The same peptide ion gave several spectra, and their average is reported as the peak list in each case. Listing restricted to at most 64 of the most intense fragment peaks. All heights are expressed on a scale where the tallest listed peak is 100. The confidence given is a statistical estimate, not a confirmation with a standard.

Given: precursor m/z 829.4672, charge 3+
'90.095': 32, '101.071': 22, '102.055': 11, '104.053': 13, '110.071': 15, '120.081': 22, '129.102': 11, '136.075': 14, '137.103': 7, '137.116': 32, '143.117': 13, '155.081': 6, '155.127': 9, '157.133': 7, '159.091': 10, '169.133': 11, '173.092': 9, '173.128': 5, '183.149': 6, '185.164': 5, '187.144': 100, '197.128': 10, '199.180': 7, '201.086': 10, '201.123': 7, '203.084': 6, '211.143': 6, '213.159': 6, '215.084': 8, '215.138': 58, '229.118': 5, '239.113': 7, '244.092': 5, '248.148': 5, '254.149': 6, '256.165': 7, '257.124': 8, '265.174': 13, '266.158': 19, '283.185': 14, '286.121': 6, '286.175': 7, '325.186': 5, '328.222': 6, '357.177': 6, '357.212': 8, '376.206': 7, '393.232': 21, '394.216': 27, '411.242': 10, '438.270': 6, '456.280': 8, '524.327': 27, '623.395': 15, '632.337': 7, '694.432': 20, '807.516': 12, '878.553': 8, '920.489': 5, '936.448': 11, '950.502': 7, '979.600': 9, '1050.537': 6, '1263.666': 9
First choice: TLLGADDK(+8.01)AGIAEIMTALAVLQQK(+8.01) (prob. 99%)
Modifications: a heavy SILAC label on K8 and a heavy SILAC label on K24
Molecular formula: C96[13C]12H188N24[15N]4O35S
Calculated mass: 2485.3797 Da
Share of listed intensity explained: 70%
Protein: Peptidase T (pepT, P29745)
Protein positions: 135-158
Residues whose order the peaks leave open: T1-L2, G4-A5, D6-G10, I11-E13, I14-M15
Assigned peaks:
'90.095': 32 none, '101.071': 22 imm(Q), '102.055': 11 imm(E), '104.053': 13 imm(M), '110.071': 15 none, '120.081': 22 none, '129.102': 11 none, '136.075': 14 none, '137.103': 7 none, '137.116': 32 y1-H2O, '143.117': 13 none, '155.081': 6 TA-H2O internal, '155.127': 9 y1, '157.133': 7 none, '159.091': 10 none, '169.133': 11 none, '173.092': 9 TA internal, '173.128': 5 none, '183.149': 6 none, '185.164': 5 VL-CO internal, '187.144': 100 a2, '197.128': 10 b2-H2O, '199.180': 7 none, '201.086': 10 AE internal, '201.123': 7 none, '203.084': 6 none, '211.143': 6 none, '213.159': 6 VL internal, '215.084': 8 none, '215.138': 58 b2, '229.118': 5 none, '239.113': 7 none, '244.092': 5 GAD internal, '248.148': 5 none, '254.149': 6 none, '256.165': 7 ALA internal, '257.124': 8 QQ internal, '265.174': 13 y2-H2O, '266.158': 19 y2-NH3, '283.185': 14 y2, '286.121': 6 none, '286.175': 7 TAL internal, '325.186': 5 none, '328.222': 6 b3, '357.177': 6 LGAD internal, '357.212': 8 TALA internal, '376.206': 7 none, '393.232': 21 y3-H2O, '394.216': 27 y3-NH3, '411.242': 10 y3, '438.270': 6 b5-H2O, '456.280': 8 b5, '524.327': 27 y4, '623.395': 15 y5, '632.337': 7 b13^2, '694.432': 20 y6, '807.516': 12 y7, '878.553': 8 y8, '920.489': 5 none, '936.448': 11 none, '950.502': 7 b10, '979.600': 9 y9, '1050.537': 6 none, '1263.666': 9 b13

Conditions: The sample was prepared from Escherichia coli. Fragmentation used: HCD.